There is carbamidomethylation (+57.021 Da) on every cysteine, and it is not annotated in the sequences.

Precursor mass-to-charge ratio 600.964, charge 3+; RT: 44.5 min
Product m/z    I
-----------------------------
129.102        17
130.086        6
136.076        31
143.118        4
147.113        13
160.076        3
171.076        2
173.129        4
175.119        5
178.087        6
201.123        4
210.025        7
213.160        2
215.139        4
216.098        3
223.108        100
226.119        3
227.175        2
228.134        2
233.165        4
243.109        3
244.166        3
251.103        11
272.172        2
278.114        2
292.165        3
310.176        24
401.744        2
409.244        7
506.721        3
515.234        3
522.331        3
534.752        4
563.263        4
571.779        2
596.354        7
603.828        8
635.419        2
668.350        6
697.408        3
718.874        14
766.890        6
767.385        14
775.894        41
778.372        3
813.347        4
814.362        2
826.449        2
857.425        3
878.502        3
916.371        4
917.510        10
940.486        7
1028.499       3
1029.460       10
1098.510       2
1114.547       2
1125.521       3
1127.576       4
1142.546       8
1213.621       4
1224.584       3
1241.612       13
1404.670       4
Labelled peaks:
129.10,y1-H2O
130.09,y1-NH3
136.08,immonium Y
147.11,y1
213.16,internal LV
216.10,internal NT
223.11,a2
227.18,internal LL
251.10,b2
278.11,internal YN
292.17,y2-H2O
310.18,y2
409.24,y3
522.33,y4
603.83,y10^2+
635.42,y5
668.35,y11^2+
718.87,y12^2+
766.89,y13-H2O^2+
767.39,y13-NH3^2+
775.89,y13^2+
857.43,y14^2+
878.50,y7
Proposed peptides:
* SYNTQ(deam)GRDNELLVYK | 98%
PTMs: deamidation on Q5
Formula: C78H121N21O28
Explained intensity: 65%
Bonds covered: 11 of 14
Source protein: Serum amyloid P-component (APCS, P02743)
Location: 70-84

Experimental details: The analysed material came from Homo sapiens. Sample conditions: material: lung tissue; clinical group: lung adenocarcinoma tumor; method: nanoLC-MS/MS, Q Exactive Plus, data-dependent, label-free. Method used for fragmentation: HCD.